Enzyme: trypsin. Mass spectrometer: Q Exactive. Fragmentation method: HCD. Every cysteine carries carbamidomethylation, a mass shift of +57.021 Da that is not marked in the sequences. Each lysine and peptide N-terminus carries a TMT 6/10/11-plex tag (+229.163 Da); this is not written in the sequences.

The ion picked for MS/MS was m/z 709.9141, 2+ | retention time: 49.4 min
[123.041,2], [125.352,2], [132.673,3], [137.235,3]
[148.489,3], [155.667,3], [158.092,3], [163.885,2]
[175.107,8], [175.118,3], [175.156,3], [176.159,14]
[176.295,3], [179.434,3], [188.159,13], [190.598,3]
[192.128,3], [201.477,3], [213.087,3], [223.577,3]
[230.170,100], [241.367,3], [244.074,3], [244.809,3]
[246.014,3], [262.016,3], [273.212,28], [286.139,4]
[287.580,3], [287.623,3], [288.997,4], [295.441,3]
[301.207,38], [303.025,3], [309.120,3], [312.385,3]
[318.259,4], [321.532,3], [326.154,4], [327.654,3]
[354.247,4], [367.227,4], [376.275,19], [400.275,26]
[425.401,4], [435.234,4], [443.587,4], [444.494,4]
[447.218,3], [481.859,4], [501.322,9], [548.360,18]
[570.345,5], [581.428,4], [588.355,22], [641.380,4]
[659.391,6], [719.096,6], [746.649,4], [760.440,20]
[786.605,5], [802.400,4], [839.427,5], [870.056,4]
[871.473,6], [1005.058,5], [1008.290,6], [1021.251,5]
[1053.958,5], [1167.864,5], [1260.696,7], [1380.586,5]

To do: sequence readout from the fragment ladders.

Precursor record: m/z 709.9141 | charge 2+ | neutral mass 1417.814 Da.

Series: y; read from: C-terminus; start: water plus a proton (19.018):
y1 376.275: +357.257 = K(+229.16)
y3 548.360: +172.085 = possibly A + T
y5 760.440: +212.080 = possibly D + P
Last y ion to MH+: 658.38 = a gap, left open

b series, read from the N-terminus, beginning at a proton (1.007):
b1 301.207: +300.200 = A with the terminal +229.16
b2 400.275: +99.068 = V
b3 501.322: +101.047 = T
b4 588.355: +87.033 = S
b5 659.391: +71.036 = A
b7 871.473: +212.082 = possibly D + P
From the end of the b ladder to the whole peptide (MH+, less water): 529.34 = a gap, left open

So far the sequence reads AVTSA[212.082 Da][172.085 Da]K, with masses in place of the unread parts.

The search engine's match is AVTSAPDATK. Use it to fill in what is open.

212.082 = PD (calculated 212.080)
172.085 = AT (calculated 172.085)
Calculated mass 1417.818 Da; observed 1417.814 Da.

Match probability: 0.99
Annotated peaks: 376.28 -> y1+, 548.36 -> y3+, 760.44 -> y5+, 301.21 -> b1+, 400.28 -> b2+, 501.32 -> b3+, 588.36 -> b4+, 659.39 -> b5+, 871.47 -> b7+, 570.35 -> b4-H2O+, 641.38 -> b5-H2O+, 273.21 -> a1+, 230.17 -> tag ion